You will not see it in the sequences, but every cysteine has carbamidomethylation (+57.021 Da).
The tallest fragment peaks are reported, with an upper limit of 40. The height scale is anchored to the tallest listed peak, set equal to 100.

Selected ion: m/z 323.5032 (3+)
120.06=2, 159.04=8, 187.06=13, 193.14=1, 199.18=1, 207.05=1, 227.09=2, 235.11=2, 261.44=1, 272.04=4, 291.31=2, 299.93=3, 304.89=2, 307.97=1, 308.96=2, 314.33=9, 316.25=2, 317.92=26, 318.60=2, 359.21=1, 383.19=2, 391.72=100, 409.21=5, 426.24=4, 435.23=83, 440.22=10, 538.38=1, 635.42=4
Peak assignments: 391.72 -> y(6)++ | 435.23 -> y(7)++ | 187.06 -> b(2) | 159.04 -> a(2) | 409.21 -> y(3) | 426.24 -> y(7)-H2O++ | 635.42 -> y(5) | 316.25 -> b(3)-H2O
Proposed peptides:
* VSFPEHPR: 99%
Modifications: none
Error: +0.2 ppm
Share of listed intensity explained: 74%
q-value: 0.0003
Protein: NADH dehydrogenase-like protein YutJ (yutJ, O32117)
Position in protein: 61-68
Residues the ladder does not order: P4-E5, H6-R8

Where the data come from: The sample originates from Bacillus subtilis subsp. subtilis str. 168. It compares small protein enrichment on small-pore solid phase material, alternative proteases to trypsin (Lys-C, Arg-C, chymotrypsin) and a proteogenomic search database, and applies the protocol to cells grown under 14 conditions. Peptides were produced with trypsin as the protease. The fragmentation method was CID. Fragment masses are of low resolution, good to about 0.5 m/z.